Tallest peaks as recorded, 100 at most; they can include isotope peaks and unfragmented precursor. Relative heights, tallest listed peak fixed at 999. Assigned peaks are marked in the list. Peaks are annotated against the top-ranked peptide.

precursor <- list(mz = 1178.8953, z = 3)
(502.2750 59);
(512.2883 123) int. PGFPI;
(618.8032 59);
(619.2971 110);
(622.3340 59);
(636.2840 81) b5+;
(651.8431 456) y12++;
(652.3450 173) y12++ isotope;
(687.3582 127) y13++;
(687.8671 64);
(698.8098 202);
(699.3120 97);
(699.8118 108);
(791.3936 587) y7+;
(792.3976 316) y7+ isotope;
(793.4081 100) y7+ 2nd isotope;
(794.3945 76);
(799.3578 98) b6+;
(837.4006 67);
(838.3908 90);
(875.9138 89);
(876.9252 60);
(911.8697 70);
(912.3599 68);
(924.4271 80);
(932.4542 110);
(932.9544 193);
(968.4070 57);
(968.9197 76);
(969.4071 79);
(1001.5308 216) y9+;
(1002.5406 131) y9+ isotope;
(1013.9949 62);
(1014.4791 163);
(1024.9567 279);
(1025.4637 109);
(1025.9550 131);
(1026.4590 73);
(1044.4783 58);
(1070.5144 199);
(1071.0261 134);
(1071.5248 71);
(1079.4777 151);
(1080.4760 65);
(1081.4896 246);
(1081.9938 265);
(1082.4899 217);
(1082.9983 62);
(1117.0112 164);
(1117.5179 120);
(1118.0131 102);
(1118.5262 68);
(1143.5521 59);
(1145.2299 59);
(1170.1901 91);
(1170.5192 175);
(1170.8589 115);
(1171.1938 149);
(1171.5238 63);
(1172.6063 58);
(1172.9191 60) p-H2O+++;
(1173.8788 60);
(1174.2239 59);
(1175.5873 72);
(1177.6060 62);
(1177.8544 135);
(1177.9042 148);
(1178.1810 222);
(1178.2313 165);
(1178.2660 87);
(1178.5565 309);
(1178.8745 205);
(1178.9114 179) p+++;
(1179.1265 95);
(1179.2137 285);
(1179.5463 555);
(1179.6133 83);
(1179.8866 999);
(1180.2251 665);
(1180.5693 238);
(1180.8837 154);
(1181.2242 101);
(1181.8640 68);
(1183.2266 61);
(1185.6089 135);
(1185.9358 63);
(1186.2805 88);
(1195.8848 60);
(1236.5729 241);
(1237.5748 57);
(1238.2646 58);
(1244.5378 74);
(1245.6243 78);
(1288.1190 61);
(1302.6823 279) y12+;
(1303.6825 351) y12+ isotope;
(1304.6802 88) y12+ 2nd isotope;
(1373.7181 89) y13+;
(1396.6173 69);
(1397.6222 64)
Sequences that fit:
1) TYLEEYMNAQMFDGELLLAPGFPIPPATDYK, high, 90%
Formula: C164H240N34O49S2
Calculated mass: 3533.6775 Da
Cleavages seen: 6 of 30
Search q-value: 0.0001
Observed mass: 3533.664 Da
Order not fixed by the main ion series: T1-E5, M7-L18, P20-F22, P23-I24, P25-K31

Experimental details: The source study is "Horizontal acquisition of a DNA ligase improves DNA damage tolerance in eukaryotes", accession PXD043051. The sample was taken from Adineta vaga. Experimental condition: material: whole animal soluble protein extract. Proteins were digested with trypsin. Acquired on timsTOF Pro.